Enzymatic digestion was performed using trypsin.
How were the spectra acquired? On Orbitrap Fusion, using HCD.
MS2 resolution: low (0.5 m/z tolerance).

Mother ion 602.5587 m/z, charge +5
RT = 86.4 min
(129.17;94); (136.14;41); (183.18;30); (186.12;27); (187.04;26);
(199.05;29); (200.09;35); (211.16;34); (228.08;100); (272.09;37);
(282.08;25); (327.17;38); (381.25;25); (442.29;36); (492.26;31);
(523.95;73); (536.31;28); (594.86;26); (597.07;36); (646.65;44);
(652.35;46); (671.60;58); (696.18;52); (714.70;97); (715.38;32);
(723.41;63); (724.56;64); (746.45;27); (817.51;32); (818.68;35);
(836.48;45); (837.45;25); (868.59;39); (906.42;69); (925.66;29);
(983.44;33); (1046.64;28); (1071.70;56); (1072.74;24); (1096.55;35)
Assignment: LNVVSLKIPALAERTEDIPLLANHLLR (very likely)
PTMs: none; Monoisotopic mass: 3007.7546 Da; Precursor error: +0.8 ppm; Share of listed intensity explained: 40%; Cleavages seen: 9 of 26; Observed mass: 3007.757 Da
What each peak is: y5 652.35 | y6 723.41 | y7 836.48 | y9 1046.64 | y9^2 523.95 | y19^2 1071.70 | y19^3 714.70 | b2 228.08 | b3 327.17 | b15^3 536.31 | b17^2 925.66 | y20-18^3 746.45 | a2 200.09 | y7 iso1 837.45